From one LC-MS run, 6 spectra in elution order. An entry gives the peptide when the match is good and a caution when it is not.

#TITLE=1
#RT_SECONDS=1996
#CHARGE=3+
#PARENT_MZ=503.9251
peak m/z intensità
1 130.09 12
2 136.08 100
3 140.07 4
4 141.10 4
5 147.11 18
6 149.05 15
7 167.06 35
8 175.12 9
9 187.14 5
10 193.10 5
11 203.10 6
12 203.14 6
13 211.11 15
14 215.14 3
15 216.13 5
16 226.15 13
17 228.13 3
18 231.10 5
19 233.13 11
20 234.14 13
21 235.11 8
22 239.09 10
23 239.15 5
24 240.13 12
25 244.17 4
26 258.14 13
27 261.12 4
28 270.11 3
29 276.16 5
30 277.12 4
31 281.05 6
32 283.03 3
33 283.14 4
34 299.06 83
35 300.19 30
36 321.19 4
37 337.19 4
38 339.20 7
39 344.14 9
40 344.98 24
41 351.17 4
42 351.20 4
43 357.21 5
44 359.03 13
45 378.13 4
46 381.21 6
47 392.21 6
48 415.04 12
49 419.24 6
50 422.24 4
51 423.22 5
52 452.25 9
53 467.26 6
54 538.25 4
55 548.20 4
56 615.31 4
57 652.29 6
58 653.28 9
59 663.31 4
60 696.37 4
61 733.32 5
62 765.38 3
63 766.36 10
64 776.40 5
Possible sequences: {"QKVQPYLDDFQ(deam)K": "fairly high"}
Measured neutral mass: 1508.753 Da
Matched peaks: 147.11 = y1 | 276.16 = y2 | 423.22 = y3 | 538.25 = y4 | 653.28 = y5 | 766.36 = y6 | 130.09 = y1-NH3 | 258.14 = y2-H2O | 239.15 = b2-H2O | 240.13 = b2-NH3 | 339.20 = b3-NH3 | 467.26 = b4-NH3 | 344.14 = internal LDD | 378.13 = internal DDF | 136.08 = imm. Y

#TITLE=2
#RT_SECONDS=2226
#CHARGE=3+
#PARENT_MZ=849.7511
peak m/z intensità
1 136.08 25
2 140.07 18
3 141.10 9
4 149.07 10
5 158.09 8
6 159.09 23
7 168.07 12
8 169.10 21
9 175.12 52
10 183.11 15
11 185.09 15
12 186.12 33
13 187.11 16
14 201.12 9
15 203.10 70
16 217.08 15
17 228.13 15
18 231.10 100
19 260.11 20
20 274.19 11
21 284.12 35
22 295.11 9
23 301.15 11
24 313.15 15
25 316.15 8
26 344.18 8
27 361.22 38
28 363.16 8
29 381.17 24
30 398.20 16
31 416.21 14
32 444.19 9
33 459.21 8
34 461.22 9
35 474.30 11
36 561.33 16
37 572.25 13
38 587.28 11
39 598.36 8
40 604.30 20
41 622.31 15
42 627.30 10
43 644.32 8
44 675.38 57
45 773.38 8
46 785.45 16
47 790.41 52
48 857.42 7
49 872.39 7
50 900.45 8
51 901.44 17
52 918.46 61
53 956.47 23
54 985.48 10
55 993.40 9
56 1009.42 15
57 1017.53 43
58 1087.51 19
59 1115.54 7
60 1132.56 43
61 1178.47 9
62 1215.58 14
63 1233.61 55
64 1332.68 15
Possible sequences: {"TEIDK(cam)PSQMQVTDVQDNSISVR": "medium"}
Measured neutral mass: 2546.231 Da
Matched peaks: 175.12 = y1 | 274.19 = y2 | 361.22 = y3 | 474.30 = y4 | 561.33 = y5 | 675.38 = y6 | 790.41 = y7 | 918.46 = y8 | 1017.53 = y9 | 1132.56 = y10 | 1233.61 = y11 | 1332.68 = y12 | 231.10 = b2 | 344.18 = b3 | 459.21 = b4 | 644.32 = b5 | 956.47 = b8 | 1087.51 = b9 | 158.09 = y1-NH3 | 773.38 = y7-NH3 | 900.45 = y8-H2O | 901.44 = y8-NH3 | 1115.54 = y10-NH3 | 627.30 = b5-NH3 | 203.10 = a2 | 169.10 = internal SV-H2O | 183.11 = internal VT-H2O | 185.09 = internal PS | 187.11 = internal SV | 201.12 = internal VT | 217.08 = internal TD | 228.13 = internal QV | 260.11 = internal QM | 301.15 = internal DK(cam) | 313.15 = internal PSQ | 316.15 = internal VTD | 444.19 = internal PSQM | 572.25 = internal PSQMQ

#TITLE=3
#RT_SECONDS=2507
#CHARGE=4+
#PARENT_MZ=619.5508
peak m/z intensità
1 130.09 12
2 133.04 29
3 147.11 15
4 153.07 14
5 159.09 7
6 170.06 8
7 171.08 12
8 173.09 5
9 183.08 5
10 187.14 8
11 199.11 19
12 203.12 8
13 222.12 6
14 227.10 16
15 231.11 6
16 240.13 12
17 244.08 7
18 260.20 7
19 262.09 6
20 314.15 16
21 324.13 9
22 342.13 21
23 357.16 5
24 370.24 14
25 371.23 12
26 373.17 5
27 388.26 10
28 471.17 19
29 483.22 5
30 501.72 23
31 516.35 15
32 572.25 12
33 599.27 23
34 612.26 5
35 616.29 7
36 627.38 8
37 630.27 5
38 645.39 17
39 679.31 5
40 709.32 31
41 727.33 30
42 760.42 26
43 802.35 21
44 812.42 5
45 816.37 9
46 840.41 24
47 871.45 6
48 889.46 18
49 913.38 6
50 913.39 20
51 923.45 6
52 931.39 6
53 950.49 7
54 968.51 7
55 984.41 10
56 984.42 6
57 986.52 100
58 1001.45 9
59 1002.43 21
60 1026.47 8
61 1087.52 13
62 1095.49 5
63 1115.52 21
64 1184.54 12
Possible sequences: {"AE(-h2o)TFTFHADIC(cam)TLPEDEKQIK": "medium", "AETFT(-h2o)FHADIC(cam)TLPEDEKQIK": "very low", "AETFTFHAD(-h2o)IC(cam)TLPEDEKQIK": "very low", "AET(-h2o)FTFHADIC(cam)TLPEDEKQIK": "very low"}
Measured neutral mass: 2474.174 Da
Matched peaks (top candidate): 147.11 = y1 | 260.20 = y2 | 388.26 = y3 | 516.35 = y4 | 645.39 = y5 | 760.42 = y6 | 889.46 = y7 | 986.52 = y8 | 183.08 = b2 | 679.31 = b6 | 816.37 = b7 | 1002.43 = b9 | 501.72 = b9++ | 1115.52 = b10 | 130.09 = y1-NH3 | 370.24 = y3-H2O | 371.23 = y3-NH3 | 627.38 = y5-H2O | 871.45 = y7-H2O | 968.51 = y8-H2O | 984.42 = b9-H2O | 1087.52 = a10 | 199.11 = internal PE-CO | 227.10 = internal PE | 244.08 = internal C(cam)T-H2O | 262.09 = internal C(cam)T | 324.13 = internal HAD | 342.13 = internal PED | 373.17 = internal DEK | 471.17 = internal PEDE | 599.27 = internal PEDEK | 727.33 = internal PEDEKQ | 133.04 = imm. C(cam)

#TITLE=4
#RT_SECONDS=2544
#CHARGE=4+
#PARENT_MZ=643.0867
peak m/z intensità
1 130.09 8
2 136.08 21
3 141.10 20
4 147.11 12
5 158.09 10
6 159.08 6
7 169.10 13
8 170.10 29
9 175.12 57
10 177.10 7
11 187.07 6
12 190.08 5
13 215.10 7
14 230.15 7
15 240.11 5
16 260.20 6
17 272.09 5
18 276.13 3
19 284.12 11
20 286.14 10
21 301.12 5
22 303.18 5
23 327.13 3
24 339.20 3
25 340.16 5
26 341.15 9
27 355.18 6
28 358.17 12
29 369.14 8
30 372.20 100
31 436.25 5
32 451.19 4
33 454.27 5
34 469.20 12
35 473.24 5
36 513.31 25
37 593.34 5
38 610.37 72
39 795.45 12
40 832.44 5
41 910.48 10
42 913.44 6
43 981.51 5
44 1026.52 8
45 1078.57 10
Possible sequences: {"TKTETITGFQVDAVPAN(deam)GQPPIQR": "fairly high"}
Measured neutral mass: 2568.318 Da
Matched peaks: 175.12 = y1 | 303.18 = y2 | 513.31 = y4 | 610.37 = y5 | 795.45 = y7 | 910.48 = y8 | 981.51 = y9 | 1078.57 = y10 | 230.15 = b2 | 832.44 = b8 | 158.09 = y1-NH3 | 593.34 = y5-NH3 | 284.12 = internal PAN(deam) | 286.14 = internal VDA | 301.12 = internal N(deam)GQ | 339.20 = internal PIQ | 341.15 = internal PAN(deam)G | 436.25 = internal QPPI | 469.20 = internal PAN(deam)GQ

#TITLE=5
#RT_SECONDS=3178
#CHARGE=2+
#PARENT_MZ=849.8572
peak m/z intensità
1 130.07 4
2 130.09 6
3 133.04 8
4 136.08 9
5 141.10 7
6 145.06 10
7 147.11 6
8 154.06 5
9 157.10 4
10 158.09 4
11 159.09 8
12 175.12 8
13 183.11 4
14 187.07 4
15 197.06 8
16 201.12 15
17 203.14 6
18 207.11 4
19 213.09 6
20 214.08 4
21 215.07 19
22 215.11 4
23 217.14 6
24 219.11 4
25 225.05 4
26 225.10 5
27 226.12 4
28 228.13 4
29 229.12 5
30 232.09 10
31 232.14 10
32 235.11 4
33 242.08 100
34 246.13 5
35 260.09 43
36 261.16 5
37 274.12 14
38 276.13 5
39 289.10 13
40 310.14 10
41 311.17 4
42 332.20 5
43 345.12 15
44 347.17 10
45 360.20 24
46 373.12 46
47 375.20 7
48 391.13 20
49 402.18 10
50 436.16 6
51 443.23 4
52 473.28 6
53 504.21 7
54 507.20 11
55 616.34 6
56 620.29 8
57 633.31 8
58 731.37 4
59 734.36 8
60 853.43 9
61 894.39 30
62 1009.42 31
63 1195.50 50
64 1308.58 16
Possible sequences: {"(cam)-DSMIWDC(cam)TC(cam)IGAGR": "medium"}
Measured neutral mass: 1697.700 Da
Matched peaks: 175.12 = y1 | 232.14 = y2 | 360.20 = y4 | 473.28 = y5 | 633.31 = y6 | 734.36 = y7 | 894.39 = y8 | 1009.42 = y9 | 1195.50 = y10 | 1308.58 = y11 | 260.09 = b2 | 391.13 = b3 | 504.21 = b4 | 158.09 = y1-NH3 | 215.11 = y2-NH3 | 242.08 = b2-H2O | 373.12 = b3-H2O | 145.06 = a1 | 232.09 = a2 | 246.13 = internal C(cam)I-CO | 274.12 = internal C(cam)I | 402.18 = internal C(cam)IGA | 133.04 = imm. C(cam) | 159.09 = imm. W

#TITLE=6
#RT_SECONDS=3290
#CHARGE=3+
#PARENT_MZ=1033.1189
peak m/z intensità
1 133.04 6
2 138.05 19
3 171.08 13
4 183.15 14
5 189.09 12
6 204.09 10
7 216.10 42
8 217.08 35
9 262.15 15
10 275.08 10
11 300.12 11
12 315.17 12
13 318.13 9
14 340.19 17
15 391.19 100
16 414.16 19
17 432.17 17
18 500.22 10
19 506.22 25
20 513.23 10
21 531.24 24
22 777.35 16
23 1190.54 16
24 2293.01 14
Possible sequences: {"TN(deam)TNVNC(cam)PIEC(cam)FMPLDVQADRDDSRE": "fairly high"}
Measured neutral mass: 3096.335 Da
Matched peaks: 391.19 = y3 | 506.22 = y4 | 777.35 = y6 | 1190.54 = y10 | 2293.01 = y19 | 217.08 = b2 | 318.13 = b3 | 432.17 = b4 | 531.24 = b5 | 300.12 = b3-H2O | 414.16 = b4-H2O | 513.23 = b5-H2O | 189.09 = a2 | 216.10 = internal TN | 275.08 = internal NC(cam) | 315.17 = internal TNV | 340.19 = internal PIE | 500.22 = internal C(cam)PIE | 133.04 = imm. C(cam)

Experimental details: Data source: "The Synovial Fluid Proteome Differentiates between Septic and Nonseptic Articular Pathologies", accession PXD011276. Species sampled: Equus caballus. Sample details: material: synovial fluid; health: osteochondrosis; extract: ProteoMiner low-abundance protein enrichment, on-bead tryptic digest. The digest was prepared with trypsin. Instrument of acquisition: Q Exactive.